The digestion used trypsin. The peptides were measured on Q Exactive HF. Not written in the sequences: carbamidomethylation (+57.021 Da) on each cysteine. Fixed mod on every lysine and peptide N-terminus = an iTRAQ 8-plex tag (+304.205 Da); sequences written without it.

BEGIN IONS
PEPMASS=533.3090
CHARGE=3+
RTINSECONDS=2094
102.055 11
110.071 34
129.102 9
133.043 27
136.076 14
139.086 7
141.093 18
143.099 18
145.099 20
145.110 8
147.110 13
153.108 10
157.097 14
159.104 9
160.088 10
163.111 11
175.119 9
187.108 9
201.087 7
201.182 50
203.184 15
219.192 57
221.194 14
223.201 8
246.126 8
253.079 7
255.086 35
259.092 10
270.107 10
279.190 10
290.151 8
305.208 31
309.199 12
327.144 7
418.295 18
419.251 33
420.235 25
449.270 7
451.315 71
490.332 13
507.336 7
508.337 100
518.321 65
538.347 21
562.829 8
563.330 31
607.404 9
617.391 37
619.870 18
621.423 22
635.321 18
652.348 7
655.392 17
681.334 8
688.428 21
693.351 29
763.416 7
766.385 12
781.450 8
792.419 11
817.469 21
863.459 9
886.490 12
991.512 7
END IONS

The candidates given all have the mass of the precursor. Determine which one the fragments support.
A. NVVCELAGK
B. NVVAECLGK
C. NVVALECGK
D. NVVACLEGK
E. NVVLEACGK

Option B. Ion matches (b and y): 5 for A, 9 for B, 6 for C, 6 for D and 5 for E.

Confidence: confident, 99%
Fragment annotation: 451.315 -> y_1; 508.337 -> y_2; 621.423 -> y_3; 781.450 -> y_4; 419.251 -> b_1; 518.321 -> b_2; 617.391 -> b_3; 688.428 -> b_4; 817.469 -> b_5; 490.332 -> a_2; 102.055 -> imm(E); 133.043 -> imm(C(cam))